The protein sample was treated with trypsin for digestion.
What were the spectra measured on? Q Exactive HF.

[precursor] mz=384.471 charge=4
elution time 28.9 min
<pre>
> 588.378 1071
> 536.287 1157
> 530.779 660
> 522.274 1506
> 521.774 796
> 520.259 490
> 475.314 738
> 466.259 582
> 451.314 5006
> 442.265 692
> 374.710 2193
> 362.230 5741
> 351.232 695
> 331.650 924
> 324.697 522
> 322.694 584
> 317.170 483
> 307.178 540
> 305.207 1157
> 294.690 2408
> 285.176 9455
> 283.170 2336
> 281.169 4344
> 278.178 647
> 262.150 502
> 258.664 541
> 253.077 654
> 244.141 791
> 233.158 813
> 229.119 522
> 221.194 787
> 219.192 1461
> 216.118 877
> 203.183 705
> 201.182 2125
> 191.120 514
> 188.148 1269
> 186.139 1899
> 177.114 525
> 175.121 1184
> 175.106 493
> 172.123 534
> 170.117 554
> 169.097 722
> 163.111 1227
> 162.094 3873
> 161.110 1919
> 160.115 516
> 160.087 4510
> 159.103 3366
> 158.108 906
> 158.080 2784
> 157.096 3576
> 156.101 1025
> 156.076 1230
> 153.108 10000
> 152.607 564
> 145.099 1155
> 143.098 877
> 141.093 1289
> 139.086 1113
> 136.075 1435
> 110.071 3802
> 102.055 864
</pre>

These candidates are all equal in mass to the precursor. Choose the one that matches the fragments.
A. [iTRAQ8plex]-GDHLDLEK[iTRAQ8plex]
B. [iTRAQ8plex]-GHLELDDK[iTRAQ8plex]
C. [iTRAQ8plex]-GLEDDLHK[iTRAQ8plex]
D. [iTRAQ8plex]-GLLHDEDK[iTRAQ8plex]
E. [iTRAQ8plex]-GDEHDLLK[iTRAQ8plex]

Answer: C
Match counts for b and y ions: 2 for A, 2 for B, 8 for C, 4 for D and 2 for E.

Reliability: secure, 99%
Fragment ions:
- immonium E, 102.055
- immonium H, 110.071
- y2^2+, 294.690
- y3^2+, 351.232
- b1, 362.230
- y1, 451.314
- y5^2+, 466.259
- b2, 475.314
- y6-18^2+, 521.774
- y6^2+, 530.779
- y2, 588.378